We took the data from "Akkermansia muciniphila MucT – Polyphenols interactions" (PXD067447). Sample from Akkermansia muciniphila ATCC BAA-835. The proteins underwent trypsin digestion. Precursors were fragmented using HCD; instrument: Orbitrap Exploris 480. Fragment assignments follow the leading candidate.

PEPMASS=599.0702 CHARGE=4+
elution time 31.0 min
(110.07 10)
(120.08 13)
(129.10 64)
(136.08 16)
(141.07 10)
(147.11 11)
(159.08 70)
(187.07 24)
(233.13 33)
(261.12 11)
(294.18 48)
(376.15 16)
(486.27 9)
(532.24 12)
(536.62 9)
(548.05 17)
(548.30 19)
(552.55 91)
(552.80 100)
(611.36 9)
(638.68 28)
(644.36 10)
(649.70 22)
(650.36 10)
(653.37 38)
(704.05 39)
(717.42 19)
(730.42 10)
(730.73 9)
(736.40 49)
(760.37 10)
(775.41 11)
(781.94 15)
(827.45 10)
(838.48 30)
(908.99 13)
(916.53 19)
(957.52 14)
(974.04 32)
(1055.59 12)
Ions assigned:
imm. F: 120.08
y1-H2O: 129.10
imm. Y: 136.08
y1: 147.11
a2: 159.08
b2: 187.07
int(PY-CO): 233.13
int(PY): 261.12
y2: 294.18
int(PYD): 376.15
int(PYDGV): 532.24
y9^2: 548.30
y19^4: 552.55
y19^4 M+1: 552.80
y16^3: 611.36
y11-H2O^2: 644.36
y17^3: 649.70
y11^2: 653.37
y18^3: 704.05
y12^2: 717.42
y19^3: 736.40
y13^2: 781.94
y14^2: 838.48
y16^2: 916.53
y17^2: 974.04
ID: DAPYDGVLEKPLRITGMKDFK
Estimated probability: 99%
PTMs: none; Chemical formula: C108H173N27O32S; Error: +2.3 ppm; Backbone bonds with an ion: 11 of 20; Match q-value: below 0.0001; Species: Akkermansia muciniphila